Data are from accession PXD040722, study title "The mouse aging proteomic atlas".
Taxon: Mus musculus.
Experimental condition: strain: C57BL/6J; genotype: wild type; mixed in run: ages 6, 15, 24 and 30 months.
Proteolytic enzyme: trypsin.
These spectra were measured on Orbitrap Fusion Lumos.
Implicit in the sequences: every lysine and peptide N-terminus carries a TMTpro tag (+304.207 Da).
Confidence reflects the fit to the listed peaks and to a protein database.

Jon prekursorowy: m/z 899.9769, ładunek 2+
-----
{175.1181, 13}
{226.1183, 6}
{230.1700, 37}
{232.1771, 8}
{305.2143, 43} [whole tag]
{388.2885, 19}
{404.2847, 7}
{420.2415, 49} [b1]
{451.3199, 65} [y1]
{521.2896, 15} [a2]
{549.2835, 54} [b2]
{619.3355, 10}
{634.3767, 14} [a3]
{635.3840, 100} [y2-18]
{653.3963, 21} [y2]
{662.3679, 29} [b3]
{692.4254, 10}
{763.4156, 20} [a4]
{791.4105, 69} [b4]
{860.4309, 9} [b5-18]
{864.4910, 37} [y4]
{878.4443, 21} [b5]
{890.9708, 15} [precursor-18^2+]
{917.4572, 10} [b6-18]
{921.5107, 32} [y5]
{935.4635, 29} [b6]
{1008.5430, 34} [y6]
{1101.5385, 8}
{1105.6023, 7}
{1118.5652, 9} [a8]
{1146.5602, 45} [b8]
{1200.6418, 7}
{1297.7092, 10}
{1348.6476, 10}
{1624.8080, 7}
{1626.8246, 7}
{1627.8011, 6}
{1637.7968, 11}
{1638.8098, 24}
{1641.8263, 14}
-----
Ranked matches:
1) DELESGPNW[Oxidation]K, 0.90
Elemental formula: C67[13C]14H125N15[15N]4O26 | Share of listed intensity explained: 76% | Backbone bonds with an ion: 8 of 9 | Measured neutral mass: 1797.939 Da